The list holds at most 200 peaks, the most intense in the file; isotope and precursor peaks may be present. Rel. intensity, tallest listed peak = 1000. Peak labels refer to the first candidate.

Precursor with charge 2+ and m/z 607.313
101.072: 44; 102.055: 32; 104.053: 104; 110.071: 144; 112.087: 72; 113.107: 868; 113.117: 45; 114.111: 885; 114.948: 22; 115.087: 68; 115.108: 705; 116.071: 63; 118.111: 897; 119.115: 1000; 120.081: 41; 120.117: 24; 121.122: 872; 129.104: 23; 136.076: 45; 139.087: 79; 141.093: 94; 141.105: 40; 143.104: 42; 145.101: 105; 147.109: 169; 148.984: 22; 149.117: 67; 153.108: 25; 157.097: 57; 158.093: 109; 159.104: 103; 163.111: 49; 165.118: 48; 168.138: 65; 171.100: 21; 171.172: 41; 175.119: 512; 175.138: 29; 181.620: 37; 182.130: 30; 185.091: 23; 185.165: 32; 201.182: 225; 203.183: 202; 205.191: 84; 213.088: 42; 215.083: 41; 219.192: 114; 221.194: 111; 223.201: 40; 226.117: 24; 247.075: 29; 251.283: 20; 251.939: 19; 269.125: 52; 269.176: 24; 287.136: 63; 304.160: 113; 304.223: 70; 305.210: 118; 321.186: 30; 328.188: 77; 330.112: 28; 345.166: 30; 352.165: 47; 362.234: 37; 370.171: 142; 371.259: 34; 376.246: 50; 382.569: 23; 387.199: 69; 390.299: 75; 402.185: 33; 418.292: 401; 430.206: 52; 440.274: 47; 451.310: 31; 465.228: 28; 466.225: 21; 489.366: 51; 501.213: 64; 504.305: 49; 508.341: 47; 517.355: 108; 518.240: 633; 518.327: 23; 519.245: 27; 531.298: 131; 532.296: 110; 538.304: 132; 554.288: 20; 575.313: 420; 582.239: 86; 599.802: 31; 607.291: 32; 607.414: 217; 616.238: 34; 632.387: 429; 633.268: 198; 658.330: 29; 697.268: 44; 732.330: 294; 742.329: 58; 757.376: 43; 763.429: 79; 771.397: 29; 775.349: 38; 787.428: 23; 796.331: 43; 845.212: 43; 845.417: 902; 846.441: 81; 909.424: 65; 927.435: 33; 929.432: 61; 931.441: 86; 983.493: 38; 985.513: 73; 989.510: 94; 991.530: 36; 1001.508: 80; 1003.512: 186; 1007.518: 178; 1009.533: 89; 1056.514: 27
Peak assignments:
y1: 175.119
y2: 304.160
y4: 582.239
y5: 697.268
y6: 796.331
b1: 418.292
b2: 517.355
b3: 632.387
b4: 763.429
y1-NH3: 158.093
y2-NH3: 287.136
y3-CH4SO: 387.199
y4-CH4SO: 518.240
y5-CH4SO: 633.268
y6-CH4SO: 732.330
a1: 390.299
a2: 489.366
precursor-CH4SO^2+: 575.313
E immonium: 102.055
M immonium: 104.053
R-NH3 immonium: 112.087
tag ion: 305.210
tag reporter: 113.107
tag reporter: 113.117
tag reporter: 114.111
tag reporter: 115.108
tag reporter: 118.111
tag reporter: 119.115
tag reporter: 120.117
tag reporter: 121.122
y4-CH4SO M+1: 519.245
Peptide: (+304.21)-LVDMM(+15.99)ER (95%)
Bonds covered: 6 of 6
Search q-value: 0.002
Neutral mass: 1212.611 Da
Residues the ladder does not order: none

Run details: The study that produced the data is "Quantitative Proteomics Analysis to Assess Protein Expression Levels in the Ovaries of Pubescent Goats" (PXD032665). Sample organism: Capra hircus. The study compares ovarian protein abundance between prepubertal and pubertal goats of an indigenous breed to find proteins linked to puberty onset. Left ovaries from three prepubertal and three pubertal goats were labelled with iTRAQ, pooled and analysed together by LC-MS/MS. Sample conditions: strain: Anhui white goat; material: ovary; itraq mix: prepubertal and pubertal ovaries. Peptides were generated by digestion with trypsin. Measurements were performed with Q Exactive HF as the instrument.